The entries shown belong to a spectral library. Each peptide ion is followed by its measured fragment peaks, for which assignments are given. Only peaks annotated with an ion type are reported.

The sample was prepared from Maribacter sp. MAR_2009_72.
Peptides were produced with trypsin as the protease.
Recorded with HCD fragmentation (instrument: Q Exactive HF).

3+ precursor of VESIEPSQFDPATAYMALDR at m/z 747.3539
175.119;41.3 <y1>
201.124;42.2 <a2>
229.118;36.2 <b2>
252.135;16.5 <int. PAT-H2O>
270.144;7.3 <int. PAT>
290.144;7.5 <y2>
295.142;14.8 <int. PSQ-H2O>
298.140;23.6 <b3-H2O>
312.156;13.0 <int. ESI-H2O>
313.151;19.2 <int. PSQ>
316.150;20.1 <b3>
330.167;13.9 <int. ESI>
391.160;9.9 <int. QFD>
403.232;14.9 <y3>
411.225;8.6 <b4-H2O>
459.210;9.8 <int. ESIE>
474.268;39.5 <y4>
545.771;15.5 <y10-H2O++>
546.265;6.4 <y10-NH3++>
554.778;11.2 <y10++>
575.245;74.7 <int. PSQFD>
605.307;46.3 <y5>
768.370;74.0 <y6>
839.407;47.8 <y7>
852.409;6.4 <b8-H2O>
870.414;8.2 <b8>
897.414;6.3 <y16-H2O++>
940.455;65.3 <y8>
1011.492;20.7 <y9>
1090.535;24.3 <y10-H2O>
1108.546;100.0 <y10>
1132.521;10.4 <b10>
1223.573;16.8 <y11>
1370.644;10.6 <y12>
Confidence: confident, 99%